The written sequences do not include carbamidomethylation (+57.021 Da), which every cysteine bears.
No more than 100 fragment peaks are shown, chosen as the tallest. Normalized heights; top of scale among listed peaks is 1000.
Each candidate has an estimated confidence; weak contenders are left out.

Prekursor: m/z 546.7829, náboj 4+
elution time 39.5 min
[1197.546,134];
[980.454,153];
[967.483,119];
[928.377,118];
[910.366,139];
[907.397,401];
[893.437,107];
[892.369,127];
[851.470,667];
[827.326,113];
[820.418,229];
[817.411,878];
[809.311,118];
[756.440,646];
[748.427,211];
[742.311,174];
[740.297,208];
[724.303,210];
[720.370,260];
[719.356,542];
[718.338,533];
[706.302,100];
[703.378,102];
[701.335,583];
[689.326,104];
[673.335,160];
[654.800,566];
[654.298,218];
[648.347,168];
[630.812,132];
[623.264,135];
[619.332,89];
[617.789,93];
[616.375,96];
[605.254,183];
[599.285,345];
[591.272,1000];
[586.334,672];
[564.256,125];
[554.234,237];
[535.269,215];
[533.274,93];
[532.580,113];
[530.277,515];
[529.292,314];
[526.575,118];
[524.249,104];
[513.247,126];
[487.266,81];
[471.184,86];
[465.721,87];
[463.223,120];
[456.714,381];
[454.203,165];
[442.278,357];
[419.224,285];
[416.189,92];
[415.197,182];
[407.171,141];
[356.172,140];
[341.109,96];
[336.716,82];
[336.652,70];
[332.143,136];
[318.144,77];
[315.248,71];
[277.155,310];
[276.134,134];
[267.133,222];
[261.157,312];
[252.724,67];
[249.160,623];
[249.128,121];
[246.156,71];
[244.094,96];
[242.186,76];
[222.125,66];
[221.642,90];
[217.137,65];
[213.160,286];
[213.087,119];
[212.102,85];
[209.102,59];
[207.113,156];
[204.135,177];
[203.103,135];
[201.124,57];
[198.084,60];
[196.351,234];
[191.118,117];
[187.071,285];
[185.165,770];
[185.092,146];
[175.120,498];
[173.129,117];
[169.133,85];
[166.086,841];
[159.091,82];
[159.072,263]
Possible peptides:
1) VIKQFMIQGGDFTKGDGTGGK, probability 90%
PTMs: none | Formula: C96H154N26O30S | Theoretical neutral mass: 2183.1045 Da | Precursor mass error: -0.9 ppm | Share of listed intensity explained: 24% | Backbone bonds with an ion: 9 of 20 | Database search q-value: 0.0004 | Protein: Peptidyl-prolyl cis-trans isomerase (SMACR_07541, A0A8S8ZZB6) | Species: Sordaria macrospora | Observed mass: 2183.102 Da | Residues whose order the peaks leave open: V1-I2, K3-F5, M6-D11, G15-D16, G17-T18, G20-K21
Peak annotations:
204.135,y2
261.157,y3
419.224,y5
591.272,y7
719.356,y8
820.418,y9
967.483,y10
213.160,b2
616.375,b5
654.298,y14-NH3++
817.411,b15-NH3++
185.165,a2
407.171,internal-QFM
535.269,internal-KQFM

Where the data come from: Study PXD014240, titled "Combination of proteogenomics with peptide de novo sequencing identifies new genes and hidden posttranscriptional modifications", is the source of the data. This sample is of Sordaria macrospora origin. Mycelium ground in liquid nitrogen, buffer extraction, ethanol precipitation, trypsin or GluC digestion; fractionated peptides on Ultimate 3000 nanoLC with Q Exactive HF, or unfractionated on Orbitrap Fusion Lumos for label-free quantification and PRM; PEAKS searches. Sample details: strain: R19027 (wild type); genotype: wild type; genome: PRJNA391581; material: mycelium; time: 7 days; medium: BMM liquid medium; method: trypsin digestion, pH 8. Digestion was done with trypsin.